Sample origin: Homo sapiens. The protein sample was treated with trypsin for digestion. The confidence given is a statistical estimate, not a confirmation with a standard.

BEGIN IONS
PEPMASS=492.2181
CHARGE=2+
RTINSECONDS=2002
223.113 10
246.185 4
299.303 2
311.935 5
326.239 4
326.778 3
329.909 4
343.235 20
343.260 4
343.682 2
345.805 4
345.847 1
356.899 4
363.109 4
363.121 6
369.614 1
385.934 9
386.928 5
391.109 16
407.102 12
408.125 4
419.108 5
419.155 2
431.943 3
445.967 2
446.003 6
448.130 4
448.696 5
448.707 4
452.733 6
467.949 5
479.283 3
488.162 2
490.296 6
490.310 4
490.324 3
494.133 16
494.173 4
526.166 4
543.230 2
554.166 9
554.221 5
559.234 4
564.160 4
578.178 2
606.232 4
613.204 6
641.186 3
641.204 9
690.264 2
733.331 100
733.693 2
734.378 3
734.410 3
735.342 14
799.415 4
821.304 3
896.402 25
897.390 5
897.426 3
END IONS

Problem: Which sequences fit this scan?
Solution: SYY(+79.97)FPVK
Reliability: very high
Alternative assignments: nothing close

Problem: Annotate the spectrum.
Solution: 246.185 = y2, 343.235 = y3, 363.109 = int. Y(+79.97)F-CO, 391.109 = int. Y(+79.97)F, 407.102 = int. YY(+79.97), 448.696 = y6++, 488.162 = int. Y(+79.97)FP, 490.296 = y4, 494.133 = b3, 554.166 = int. YY(+79.97)F, 613.204 = a4, 641.204 = b4, 733.331 = y5, 896.402 = y6

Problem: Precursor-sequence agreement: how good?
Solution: Calculated m/z 492.2173 implies an error of +1.5 ppm.

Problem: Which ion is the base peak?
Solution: m/z 733.331 corresponds to y5, i.e. the last 5 residues (YFPVK), charge 1+.

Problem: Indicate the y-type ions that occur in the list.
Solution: y2, y3, y4, y5 and y6.

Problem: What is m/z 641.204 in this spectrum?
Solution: m/z 641.204 is b4: the first 4 residues (SYYF), charge 1+.